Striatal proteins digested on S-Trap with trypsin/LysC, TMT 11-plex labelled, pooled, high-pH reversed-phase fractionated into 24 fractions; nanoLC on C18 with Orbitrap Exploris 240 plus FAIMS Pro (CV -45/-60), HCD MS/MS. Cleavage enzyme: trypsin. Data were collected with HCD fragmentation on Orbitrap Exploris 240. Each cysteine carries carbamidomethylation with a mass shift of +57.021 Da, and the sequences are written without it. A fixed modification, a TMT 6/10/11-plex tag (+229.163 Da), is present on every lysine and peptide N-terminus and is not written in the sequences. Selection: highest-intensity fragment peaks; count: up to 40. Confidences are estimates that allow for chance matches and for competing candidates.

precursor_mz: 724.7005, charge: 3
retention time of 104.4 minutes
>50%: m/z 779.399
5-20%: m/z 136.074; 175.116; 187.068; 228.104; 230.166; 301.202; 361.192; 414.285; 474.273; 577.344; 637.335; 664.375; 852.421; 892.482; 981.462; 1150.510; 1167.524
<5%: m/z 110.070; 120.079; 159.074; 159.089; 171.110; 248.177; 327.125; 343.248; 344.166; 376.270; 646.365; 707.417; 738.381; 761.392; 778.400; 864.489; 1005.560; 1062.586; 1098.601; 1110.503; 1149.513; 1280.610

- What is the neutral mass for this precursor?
  2171.080 Da [(m/z − 1.00728) × 3].

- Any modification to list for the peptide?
  Yes, it carries deamidation on N5.

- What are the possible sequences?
  ALYSN(deam)ILGEENTYLWR
Reliability: confident, 99%

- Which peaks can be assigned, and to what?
  136.074 immonium Y, 159.074 internal-GE-CO, 159.089 immonium W, 171.110 internal-LG, 175.116 y1, 187.068 internal-GE, 230.166 cleaved tag, 301.202 b1, 344.166 y2-NH3, 361.192 y2, 414.285 b2, 474.273 y3, 577.344 b3, 637.335 y4, 646.365 b4-H2O, 664.375 b4, 738.381 y5, 761.392 b5-H2O, 779.399 b5, 852.421 y6, 864.489 a6, 892.482 b6, 981.462 y7, 1005.560 b7, 1062.586 b8, 1110.503 y8, 1149.513 y9-H2O, 1167.524 y9, 1280.610 y10